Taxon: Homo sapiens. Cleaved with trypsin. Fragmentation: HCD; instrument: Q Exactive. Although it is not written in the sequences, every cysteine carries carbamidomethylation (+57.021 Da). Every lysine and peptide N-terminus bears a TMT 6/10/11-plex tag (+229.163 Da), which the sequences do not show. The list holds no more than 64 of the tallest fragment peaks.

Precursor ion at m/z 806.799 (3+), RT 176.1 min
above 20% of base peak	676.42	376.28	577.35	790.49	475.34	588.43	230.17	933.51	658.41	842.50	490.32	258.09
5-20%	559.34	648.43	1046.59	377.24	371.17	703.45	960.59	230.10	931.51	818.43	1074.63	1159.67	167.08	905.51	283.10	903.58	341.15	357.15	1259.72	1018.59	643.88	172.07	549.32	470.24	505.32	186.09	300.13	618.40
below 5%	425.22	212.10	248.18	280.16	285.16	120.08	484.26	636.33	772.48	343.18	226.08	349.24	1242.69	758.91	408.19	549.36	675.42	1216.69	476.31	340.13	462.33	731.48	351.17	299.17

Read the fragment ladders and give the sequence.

The precursor appears at m/z 806.799 with charge 3+; its neutral mass is 2417.375 Da.

y ladder as read from the C-terminus, with water plus a proton (19.018) as the base:
y1 376.28: +357.26 = K(+229.16)
y2 475.34: +99.06 = V
y3 588.43: +113.09 = L/I
y4 703.45: +115.02 = D
y5 790.49: +87.04 = S
y6 903.58: +113.09 = L/I
y7 960.59: +57.01 = G
y8 1074.63: +114.04 = N
y10 1259.72: +185.09 = a gap (could be A + N, or G + Q, in either order)
From the last y ion to the whole peptide (MH+): 1158.66 = an unresolved gap

The b-ion series, read from the N-terminus, with a start of 1.007 (one proton):
b1 377.24: +376.23 = F with the terminal +229.16
b2 490.32: +113.08 = L/I
b3 577.35: +87.03 = S
b4 676.42: +99.07 = V
b6 933.51: +257.09 = a gap (could be C(+57.02) + P, or E + Q, in either order)
b7 1046.59: +113.08 = L/I
b8 1159.67: +113.08 = L/I
b9 1216.69: +57.02 = G

Given the precursor mass, the b ion at 1216.69 and the y ion at 1074.63 break bonds that are 128.07 apart: Q

Reading, N- to C-terminus: FLSV(257.09 Da)LLGQNGLSDLVK (unresolved stretches are given as masses). Mass does not tell L from I, so L stands for either.

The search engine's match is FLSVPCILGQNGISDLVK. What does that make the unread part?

257.09 Da is PC[Carbamidomethyl], whose residues add up to 257.083.
Peptide mass: 2417.376 Da (calculated).

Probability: 0.99
Peak assignments: 120.08 (imm. F), 172.07 (int(NG)), 186.09 (int(GQ)), 230.10 (int(PC-CO)), 230.17 (intact tag), 258.09 (int(PC)), 285.16 (int(NGI)), 299.17 (int(LGQ)), 300.13 (int(GQN)), 349.24 (a1), 357.15 (int(GQNG)), 371.17 (int(PCI)), 376.28 (y1), 377.24 (b1), 462.33 (a2), 475.34 (y2), 484.26 (int(PCIL)), 490.32 (b2), 549.36 (a3), 559.34 (b3-H2O), 577.35 (b3), 588.43 (y3), 648.43 (a4), 658.41 (b4-H2O), 676.42 (b4), 703.45 (y4), 772.48 (y5-H2O), 790.49 (y5), 903.58 (y6), 905.51 (a6), 933.51 (b6), 960.59 (y7), 1018.59 (a7), 1046.59 (b7), 1074.63 (y8), 1159.67 (b8), 1216.69 (b9), 1242.69 (y10-NH3), 1259.72 (y10)